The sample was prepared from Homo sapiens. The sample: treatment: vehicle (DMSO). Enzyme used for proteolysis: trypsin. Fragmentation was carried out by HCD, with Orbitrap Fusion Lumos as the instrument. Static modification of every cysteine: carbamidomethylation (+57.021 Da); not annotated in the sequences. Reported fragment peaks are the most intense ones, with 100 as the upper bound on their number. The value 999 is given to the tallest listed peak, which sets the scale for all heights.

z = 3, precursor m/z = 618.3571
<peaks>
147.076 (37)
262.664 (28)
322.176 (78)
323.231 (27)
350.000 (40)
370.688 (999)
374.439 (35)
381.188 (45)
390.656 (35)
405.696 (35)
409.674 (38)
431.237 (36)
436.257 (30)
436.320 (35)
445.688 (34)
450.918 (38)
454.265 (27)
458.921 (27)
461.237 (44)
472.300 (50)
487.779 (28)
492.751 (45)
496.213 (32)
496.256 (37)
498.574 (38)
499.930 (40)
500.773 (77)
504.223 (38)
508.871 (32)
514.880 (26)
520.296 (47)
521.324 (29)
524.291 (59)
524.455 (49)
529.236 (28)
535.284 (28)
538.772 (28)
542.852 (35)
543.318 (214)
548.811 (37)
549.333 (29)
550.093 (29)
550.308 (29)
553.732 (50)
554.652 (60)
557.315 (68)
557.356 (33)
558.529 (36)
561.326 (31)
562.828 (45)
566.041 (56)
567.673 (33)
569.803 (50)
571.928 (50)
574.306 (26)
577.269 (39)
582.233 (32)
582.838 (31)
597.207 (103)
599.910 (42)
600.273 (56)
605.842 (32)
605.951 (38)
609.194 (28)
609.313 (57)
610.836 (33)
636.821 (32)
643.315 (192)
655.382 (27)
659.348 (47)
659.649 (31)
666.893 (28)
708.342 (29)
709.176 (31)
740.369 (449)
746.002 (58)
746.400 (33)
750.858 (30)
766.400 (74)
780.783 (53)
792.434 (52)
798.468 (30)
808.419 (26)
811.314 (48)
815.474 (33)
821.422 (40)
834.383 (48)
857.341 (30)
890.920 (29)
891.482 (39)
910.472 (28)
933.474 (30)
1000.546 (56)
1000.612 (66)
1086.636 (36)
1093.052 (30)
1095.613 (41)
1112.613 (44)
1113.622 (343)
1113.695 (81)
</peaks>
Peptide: none found